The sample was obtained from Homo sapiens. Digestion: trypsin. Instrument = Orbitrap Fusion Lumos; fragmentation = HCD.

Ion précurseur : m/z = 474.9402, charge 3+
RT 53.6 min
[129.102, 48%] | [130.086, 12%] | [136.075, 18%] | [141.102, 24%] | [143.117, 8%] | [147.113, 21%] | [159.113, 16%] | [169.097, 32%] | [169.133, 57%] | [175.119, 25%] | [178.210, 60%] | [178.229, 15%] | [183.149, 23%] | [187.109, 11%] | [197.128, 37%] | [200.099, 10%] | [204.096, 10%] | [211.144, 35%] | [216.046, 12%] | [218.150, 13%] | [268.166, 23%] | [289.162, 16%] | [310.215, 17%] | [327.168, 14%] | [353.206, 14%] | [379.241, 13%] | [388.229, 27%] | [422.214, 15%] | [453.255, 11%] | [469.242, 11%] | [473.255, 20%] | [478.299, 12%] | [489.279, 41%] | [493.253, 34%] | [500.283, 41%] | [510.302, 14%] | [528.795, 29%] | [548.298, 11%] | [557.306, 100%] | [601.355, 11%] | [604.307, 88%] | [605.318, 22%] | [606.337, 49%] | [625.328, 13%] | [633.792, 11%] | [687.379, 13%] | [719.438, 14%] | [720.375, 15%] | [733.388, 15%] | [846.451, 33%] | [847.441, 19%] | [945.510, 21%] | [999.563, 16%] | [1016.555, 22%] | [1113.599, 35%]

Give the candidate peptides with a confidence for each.
LPVPAVK(gg)DTVNR
How sure: near certain, 99%

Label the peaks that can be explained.
175.119: y1 | 289.162: y2 | 388.229: y3 | 489.279: y4 | 604.307: y5 | 846.451: y6 | 945.510: y7 | 473.255: y7^2 | 1016.555: y8 | 1113.599: y9 | 557.306: y9^2 | 211.144: b2 | 310.215: b3 | 478.299: b5 | 548.298: y9-H2O^2 | 183.149: a2 | 268.166: internal VPA | 510.302: internal PAVK(gg) | 625.328: internal PAVK(gg)D